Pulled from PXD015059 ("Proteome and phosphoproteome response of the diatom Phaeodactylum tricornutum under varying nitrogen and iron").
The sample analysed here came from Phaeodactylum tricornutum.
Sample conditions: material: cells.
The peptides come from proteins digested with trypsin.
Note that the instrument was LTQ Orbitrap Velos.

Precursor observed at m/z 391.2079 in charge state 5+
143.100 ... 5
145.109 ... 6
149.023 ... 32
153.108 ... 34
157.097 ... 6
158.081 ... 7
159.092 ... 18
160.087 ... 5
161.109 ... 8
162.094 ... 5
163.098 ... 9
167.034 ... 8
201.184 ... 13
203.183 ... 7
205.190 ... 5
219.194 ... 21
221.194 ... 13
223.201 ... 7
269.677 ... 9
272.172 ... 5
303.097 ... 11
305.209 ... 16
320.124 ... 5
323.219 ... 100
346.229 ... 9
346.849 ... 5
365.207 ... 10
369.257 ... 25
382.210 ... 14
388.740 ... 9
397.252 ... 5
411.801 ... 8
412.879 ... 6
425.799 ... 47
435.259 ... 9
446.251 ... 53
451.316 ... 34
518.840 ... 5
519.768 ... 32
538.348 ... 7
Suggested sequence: (itraq8)-RAPFDM(ox)FDGGSK(itraq8) (prob. 90%)
PTMs: an iTRAQ 8-plex tag on the N-terminus, oxidation on M6 and an iTRAQ 8-plex tag on K12
Molecular formula: C72[13C]14H134N22[15N]2O25S
Theoretical neutral mass: 1951.0083 Da
Error: -2.7 ppm
Intensity explained: 26%
Backbone bonds with an ion: 5 of 11
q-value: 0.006
Organism: Phaeodactylum tricornutum
Observed mass: 1951.003 Da
Stretches of unproven order: R1-F4, F7-G10
Identified fragments:
143.100 ... 5 [?]
145.109 ... 6 [?]
149.023 ... 32 [?]
153.108 ... 34 [?]
157.097 ... 6 [?]
158.081 ... 7 [?]
159.092 ... 18 [?]
160.087 ... 5 [?]
161.109 ... 8 [?]
162.094 ... 5 [?]
163.098 ... 9 [?]
167.034 ... 8 [?]
201.184 ... 13 [?]
203.183 ... 7 [?]
205.190 ... 5 [?]
219.194 ... 21 [?]
221.194 ... 13 [?]
223.201 ... 7 [?]
269.677 ... 9 [y(2)++]
272.172 ... 5 [?]
303.097 ... 11 [?]
305.209 ... 16 [whole tag]
320.124 ... 5 [internal FDG]
323.219 ... 100 [?]
346.229 ... 9 [?]
346.849 ... 5 [?]
365.207 ... 10 [?]
369.257 ... 25 [?]
382.210 ... 14 [?]
388.740 ... 9 [b(4)++]
397.252 ... 5 [?]
411.801 ... 8 [?]
412.879 ... 6 [?]
425.799 ... 47 [?]
435.259 ... 9 [?]
446.251 ... 53 [b(5)++]
451.316 ... 34 [y(1)]
518.840 ... 5 [?]
519.768 ... 32 [b(6)++]
538.348 ... 7 [y(2)]